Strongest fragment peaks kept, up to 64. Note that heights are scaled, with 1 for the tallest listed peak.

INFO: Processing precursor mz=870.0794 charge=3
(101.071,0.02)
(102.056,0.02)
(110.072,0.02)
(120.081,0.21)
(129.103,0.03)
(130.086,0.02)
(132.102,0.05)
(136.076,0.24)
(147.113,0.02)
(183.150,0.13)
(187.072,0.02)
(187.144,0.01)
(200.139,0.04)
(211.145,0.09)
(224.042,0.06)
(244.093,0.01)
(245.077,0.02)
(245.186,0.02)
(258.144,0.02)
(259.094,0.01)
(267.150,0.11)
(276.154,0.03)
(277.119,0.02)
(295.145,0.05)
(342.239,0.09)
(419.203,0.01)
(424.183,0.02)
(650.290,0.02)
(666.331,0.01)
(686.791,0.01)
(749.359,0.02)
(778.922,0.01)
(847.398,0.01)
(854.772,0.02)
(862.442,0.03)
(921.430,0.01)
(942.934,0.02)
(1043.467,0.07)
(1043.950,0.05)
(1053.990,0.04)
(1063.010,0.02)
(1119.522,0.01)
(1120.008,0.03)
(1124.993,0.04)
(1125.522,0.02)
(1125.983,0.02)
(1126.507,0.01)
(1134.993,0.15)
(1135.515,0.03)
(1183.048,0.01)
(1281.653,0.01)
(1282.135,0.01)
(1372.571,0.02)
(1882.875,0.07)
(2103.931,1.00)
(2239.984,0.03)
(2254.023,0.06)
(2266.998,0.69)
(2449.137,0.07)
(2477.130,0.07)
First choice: ENMERPEELEDELARFDYPIL
ID confidence: fairly high
Chemical formula: C114H174N28O40S
Precursor mass error: +0.0 ppm
Cleavages seen: 7 of 20
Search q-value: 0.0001
Stretches of unproven order: E1-N2, M3-D11, E12-R15, F16-D17
Fragment annotation:
- a1, 102.056
- F immonium, 120.081
- y1, 132.102
- Y immonium, 136.076
- internal-PI-CO, 183.150
- internal-PI, 211.145
- b2, 244.093
- internal-ED, 245.077
- y2, 245.186
- internal-EE, 259.094
- y3, 342.239
- internal-RFD, 419.203
- b11 2+, 686.791
- b15 2+, 921.430
- b17-H2O 2+, 1043.467
- b17-NH3 2+, 1043.950
- b18-H2O 2+, 1124.993
- b11, 1372.571
- b17, 2103.931
- b18, 2266.998
- a20, 2449.137
- b20, 2477.130

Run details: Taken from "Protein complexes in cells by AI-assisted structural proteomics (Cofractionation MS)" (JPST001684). Source organism: Bacillus subtilis subsp. subtilis str. 168. Conditions of this sample: strain: 168. The proteins had been digested by trypsin. Which instrument? Q Exactive.